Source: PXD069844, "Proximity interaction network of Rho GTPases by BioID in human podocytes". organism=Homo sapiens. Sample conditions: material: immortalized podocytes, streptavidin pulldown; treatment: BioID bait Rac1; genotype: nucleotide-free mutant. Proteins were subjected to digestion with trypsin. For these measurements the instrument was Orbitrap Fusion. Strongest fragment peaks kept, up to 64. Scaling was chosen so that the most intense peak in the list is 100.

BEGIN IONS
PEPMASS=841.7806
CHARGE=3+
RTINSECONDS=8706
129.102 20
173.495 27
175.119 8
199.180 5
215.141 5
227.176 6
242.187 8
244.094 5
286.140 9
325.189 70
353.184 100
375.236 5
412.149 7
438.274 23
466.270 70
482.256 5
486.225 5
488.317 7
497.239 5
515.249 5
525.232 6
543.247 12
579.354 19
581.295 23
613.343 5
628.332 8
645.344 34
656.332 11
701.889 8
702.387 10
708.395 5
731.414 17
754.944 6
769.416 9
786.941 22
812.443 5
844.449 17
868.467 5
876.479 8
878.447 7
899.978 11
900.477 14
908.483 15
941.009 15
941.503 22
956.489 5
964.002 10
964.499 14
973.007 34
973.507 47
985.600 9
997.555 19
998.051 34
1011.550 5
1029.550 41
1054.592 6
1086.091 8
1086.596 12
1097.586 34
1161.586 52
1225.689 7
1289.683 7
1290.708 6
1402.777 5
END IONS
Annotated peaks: y1 (175.12) | y3 (375.24) | y4 (488.32) | y7 (731.41) | y8 (878.45) | y10 (1161.59) | y10^2 (581.30) | y11 (1289.68) | y11^2 (645.34) | y12 (1402.78) | y12^2 (701.89) | y14^2 (786.94) | y15^2 (844.45) | y16^2 (908.48) | y17^2 (973.01) | y18^2 (1029.55) | y19^2 (1086.09) | b4 (353.18) | b5 (466.27) | b6 (579.35) | b7 (708.40) | y10-CH4SO (1097.59) | y11-CH4SO^2 (613.34) | y14-CH4SO^2 (754.94) | y16-CH4SO^2 (876.48) | y16-NH3^2 (899.98) | y17-CH4SO^2 (941.01) | y17-H2O^2 (964.00) | y17-NH3^2 (964.50) | y18-CH4SO^2 (997.56) | a4 (325.19) | a5 (438.27) | internal LL-CO (199.18) | internal LL (227.18) | internal IK (242.19) | internal QD (244.09) | internal DGI (286.14) | internal LEQD (486.23) | y12^2+i (702.39) | y16-NH3^2+i (900.48) | y17-CH4SO^2+i (941.50) | y17^2+i (973.51) | y18-CH4SO^2+i (998.05) | y19^2+i (1086.60)
Peptide candidates:
  (pyro)-QGALLLEQDGIIKPWM(ox)GGEISLR, probability 99%
Modified residues: cyclisation to pyroglutamate on the N-terminus and oxidation on M16 | Formula: C113H183N29O34S | Calculated mass: 2522.3203 Da | Precursor error: -0.1 ppm | Explained intensity: 84% | Source protein: Bifunctional ligase/repressor BirA (birA, P06709) | Location: 295-317 | Neutral mass: 2522.320 Da | Order not shown by the fragments: Q1-L4, G10-I11, P14-W15, G17-E19, S21-L22